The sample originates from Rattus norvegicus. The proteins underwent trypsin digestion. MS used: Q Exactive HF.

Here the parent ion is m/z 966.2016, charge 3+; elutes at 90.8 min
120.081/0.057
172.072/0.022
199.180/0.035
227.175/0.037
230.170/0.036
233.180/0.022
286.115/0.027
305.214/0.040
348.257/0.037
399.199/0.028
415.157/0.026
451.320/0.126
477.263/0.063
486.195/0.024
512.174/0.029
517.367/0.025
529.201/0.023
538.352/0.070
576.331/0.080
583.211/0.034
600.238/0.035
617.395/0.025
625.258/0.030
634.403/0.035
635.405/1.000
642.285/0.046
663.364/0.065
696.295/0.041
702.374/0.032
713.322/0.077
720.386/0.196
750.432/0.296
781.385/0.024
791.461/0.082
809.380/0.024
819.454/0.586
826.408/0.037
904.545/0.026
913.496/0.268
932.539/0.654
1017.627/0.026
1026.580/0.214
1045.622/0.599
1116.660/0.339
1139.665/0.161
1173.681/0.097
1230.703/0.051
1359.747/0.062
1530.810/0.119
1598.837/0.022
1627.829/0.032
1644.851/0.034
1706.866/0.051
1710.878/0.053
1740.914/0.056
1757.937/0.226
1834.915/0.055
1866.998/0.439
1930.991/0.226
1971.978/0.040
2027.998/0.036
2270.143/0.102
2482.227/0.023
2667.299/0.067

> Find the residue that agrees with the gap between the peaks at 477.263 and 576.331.
With a residue mass of 99.068, valine (V) matches the gap of 99.068.

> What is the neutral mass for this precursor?
It is 2895.583 Da, since (m/z − 1.00728) × 3 gives that value.

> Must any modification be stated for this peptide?
Yes, it carries a TMTpro tag on the N-terminus and a TMTpro tag on K23.

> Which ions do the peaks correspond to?
635.41: y3
932.54: b7
1045.62: b8
819.45: b6
1116.66: b9
750.43: y4
913.50: y5
1757.94: b16
1026.58: y6
720.39: b5
1139.67: y7
451.32: y1
1530.81: b14
1173.68: b10
791.46: a6
576.33: b3
538.35: y2
663.36: b4
477.26: b2
1359.75: b12
1740.91: b16-NH3
1230.70: b11
305.21: intact tag
227.18: int. LI
199.18: int. LI-CO
1644.85: b15
702.37: b5-H2O
1627.83: b15-NH3
399.20: int. NGNI
286.12: int. NGN
1017.63: a8
415.16: int. ENGN
904.55: a7
617.40: y3-H2O
172.07: int. NG

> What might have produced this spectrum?
(+304.21)-GDVSGVLIAGGENGNIILYDPSK(+304.21)
Confidence: 0.99
Could also be: none in contention

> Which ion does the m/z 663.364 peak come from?
The m/z 663.364 peak is b4, meaning the first 4 residues (GDVS), charge 1+.

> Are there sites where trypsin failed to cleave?
It has none.

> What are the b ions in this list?
b2, b3, b4, b5, b6, b7, b8, b9, b10, b11, b12, b14, b15 and b16.

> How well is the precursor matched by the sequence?
-0.3 ppm, based on a calculated m/z of 966.2019.